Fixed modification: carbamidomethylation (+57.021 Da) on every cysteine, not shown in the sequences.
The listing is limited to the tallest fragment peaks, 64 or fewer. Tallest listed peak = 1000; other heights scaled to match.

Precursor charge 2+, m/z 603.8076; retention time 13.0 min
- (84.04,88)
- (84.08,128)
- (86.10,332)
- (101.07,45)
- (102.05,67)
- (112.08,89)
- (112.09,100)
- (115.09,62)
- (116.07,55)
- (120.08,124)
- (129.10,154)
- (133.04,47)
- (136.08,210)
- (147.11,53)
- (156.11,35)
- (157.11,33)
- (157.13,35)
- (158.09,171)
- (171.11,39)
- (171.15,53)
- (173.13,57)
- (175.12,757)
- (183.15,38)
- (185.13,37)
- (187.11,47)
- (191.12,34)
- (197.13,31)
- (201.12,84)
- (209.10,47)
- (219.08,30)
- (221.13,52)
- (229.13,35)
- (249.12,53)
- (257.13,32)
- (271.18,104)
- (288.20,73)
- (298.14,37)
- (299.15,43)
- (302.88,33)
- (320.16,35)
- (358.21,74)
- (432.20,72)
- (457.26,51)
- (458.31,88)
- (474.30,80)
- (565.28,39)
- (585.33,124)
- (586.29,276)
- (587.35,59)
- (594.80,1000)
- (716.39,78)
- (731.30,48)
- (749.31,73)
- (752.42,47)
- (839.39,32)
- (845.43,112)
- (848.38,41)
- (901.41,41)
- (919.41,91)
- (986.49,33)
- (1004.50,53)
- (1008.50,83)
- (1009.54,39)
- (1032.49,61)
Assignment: [+42.0106]-RYEEEVALR
Assignment confidence: 0.80
Ion assignments: 175.12 (y1 +R), 288.20 (y2 +L), 458.31 (y4 +VA), 587.35 (y5 +E), 716.39 (y6 +E), 845.43 (y7 +E), 1008.50 (y8 +Y), 749.31 (b5), 848.38 (b6 +V), 919.41 (b7 +A), 1032.49 (b8 +L), 157.11 (y1-H2O), 158.09 (y1-NH3), 271.18 (y2-NH3), 731.30 (b5-H2O), 901.41 (b7-H2O), 1004.50 (a8), 594.80 (p-H2O++), 157.13 (AL-CO internal), 171.11 (VA internal), 185.13 (AL internal), 84.04 (immonium E-H2O), 86.10 (immonium L/I), 102.05 (immonium E), 112.09 (immonium R-NH3), 136.08 (immonium Y)

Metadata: The sample comes from Mus musculus. Sample conditions: genotype: wild type; treatment: anti-MCCA antibody pull-down. The digest was prepared with trypsin. Mass spectrometer Q Exactive, fragmentation HCD.